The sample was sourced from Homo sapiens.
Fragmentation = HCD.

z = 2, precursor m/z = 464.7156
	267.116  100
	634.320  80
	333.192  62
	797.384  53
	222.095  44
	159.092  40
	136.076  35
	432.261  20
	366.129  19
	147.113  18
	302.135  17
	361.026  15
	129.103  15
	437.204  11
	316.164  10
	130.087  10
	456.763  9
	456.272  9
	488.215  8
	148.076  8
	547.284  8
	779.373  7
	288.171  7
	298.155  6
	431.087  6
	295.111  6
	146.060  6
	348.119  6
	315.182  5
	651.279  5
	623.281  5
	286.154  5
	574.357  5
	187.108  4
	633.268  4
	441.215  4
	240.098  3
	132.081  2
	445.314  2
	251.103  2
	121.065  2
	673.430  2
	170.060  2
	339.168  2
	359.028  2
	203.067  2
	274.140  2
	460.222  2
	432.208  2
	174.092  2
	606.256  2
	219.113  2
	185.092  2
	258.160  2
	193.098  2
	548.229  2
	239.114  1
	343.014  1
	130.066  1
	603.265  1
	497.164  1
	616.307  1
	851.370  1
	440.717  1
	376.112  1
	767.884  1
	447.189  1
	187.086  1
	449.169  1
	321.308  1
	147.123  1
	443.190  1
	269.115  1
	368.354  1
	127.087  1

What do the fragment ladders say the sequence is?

Precursor m/z = 464.7156, charge = 2+, neutral mass = 927.417 Da.

y ladder (C-terminus first), start = water + proton (19.018):
y1 147.113: +128.095 = K
y2 333.192: +186.079 = W
y3 432.261: +99.069 = V
y4 547.284: +115.023 = D
y5 634.320: +87.036 = S
y6 797.384: +163.064 = Y
Mass difference, last y ion to MH+: 131.04 = M

Assigned peptide MYSDVWK, theoretical mass 927.416 Da.

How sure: 0.99
What each peak is: 147.11 is y1, 333.19 is y2, 432.26 is y3, 547.28 is y4, 634.32 is y5, 797.38 is y6, 295.11 is b2, 129.10 is y1-H2O, 130.09 is y1-NH3, 315.18 is y2-H2O, 316.16 is y2-NH3, 616.31 is y5-H2O, 779.37 is y6-H2O, 267.12 is a2, 203.07 is int. SD, 251.10 is int. YS, 258.16 is int. VW-CO, 286.15 is int. VW, 302.14 is int. SDV, 348.12 is int. YSD-H2O, 366.13 is int. YSD, 488.22 is int. SDVW, 136.08 is Y immonium, 159.09 is W immonium